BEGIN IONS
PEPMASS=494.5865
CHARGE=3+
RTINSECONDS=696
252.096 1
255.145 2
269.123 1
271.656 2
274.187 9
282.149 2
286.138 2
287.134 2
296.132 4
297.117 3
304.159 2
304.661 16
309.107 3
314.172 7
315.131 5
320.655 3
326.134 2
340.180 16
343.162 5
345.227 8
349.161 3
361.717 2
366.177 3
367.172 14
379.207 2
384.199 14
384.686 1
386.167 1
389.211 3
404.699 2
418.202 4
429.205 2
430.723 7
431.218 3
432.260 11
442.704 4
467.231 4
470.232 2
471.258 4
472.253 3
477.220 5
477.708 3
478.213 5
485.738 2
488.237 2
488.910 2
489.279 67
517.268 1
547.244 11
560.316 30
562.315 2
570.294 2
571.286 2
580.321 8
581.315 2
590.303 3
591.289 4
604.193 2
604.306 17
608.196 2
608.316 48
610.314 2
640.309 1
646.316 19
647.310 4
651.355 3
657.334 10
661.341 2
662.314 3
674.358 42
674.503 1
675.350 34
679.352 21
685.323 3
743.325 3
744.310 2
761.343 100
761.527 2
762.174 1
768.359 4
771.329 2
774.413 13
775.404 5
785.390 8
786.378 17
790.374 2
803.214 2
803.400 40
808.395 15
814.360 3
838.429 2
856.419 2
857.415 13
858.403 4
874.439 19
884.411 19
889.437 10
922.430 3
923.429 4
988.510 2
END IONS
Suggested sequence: HASAQIAENAGSVAR [99%]
Molecular formula: C60H100N22O22 | Monoisotopic mass: 1480.7383 Da | Precursor error: -0.4 ppm | Share of listed intensity explained: 54% | Bonds covered: 9 of 14 | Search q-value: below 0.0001 | Observed mass: 1480.738 Da
Identified fragments:
345.227 y3
432.260 y4
489.279 y5
560.316 y6
674.358 y7
803.400 y8
874.439 y9
296.132 b3
367.172 b4
608.316 b6
304.661 b6^2
679.352 b7
340.180 b7^2
808.395 b8
404.699 b8^2
922.430 b9
472.253 y5-NH3
271.656 y6-H2O^2
657.334 y7-NH3
785.390 y8-H2O
786.378 y8-NH3
856.419 y9-H2O
857.415 y9-NH3
429.205 y9-NH3^2
349.161 b4-H2O
477.220 b5-H2O
590.303 b6-H2O
591.289 b6-NH3
661.341 b7-H2O
488.237 b10-H2O^2
580.321 a6
651.355 a7
488.910 parent-NH3^3
269.123 int(SAQ-H2O)
287.134 int(SAQ)
297.117 int(AEN-H2O)
315.131 int(AEN)
386.167 int(AENA)
923.429 b9 iso1
Probable co-eluting peptide: VDVASQDVR, charge 2, m/z 494.76; its peaks: y2 274.187, b3 314.172, y3 389.211, y5 604.306, y7 774.413, y8 889.437

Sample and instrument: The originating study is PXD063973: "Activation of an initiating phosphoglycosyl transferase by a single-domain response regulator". Source species: Myxococcus xanthus DK 1622. The sample: strain: DK1622 background; material: cells. The protease used was trypsin. The spectra come from Orbitrap Exploris 480, and fragmentation was by HCD.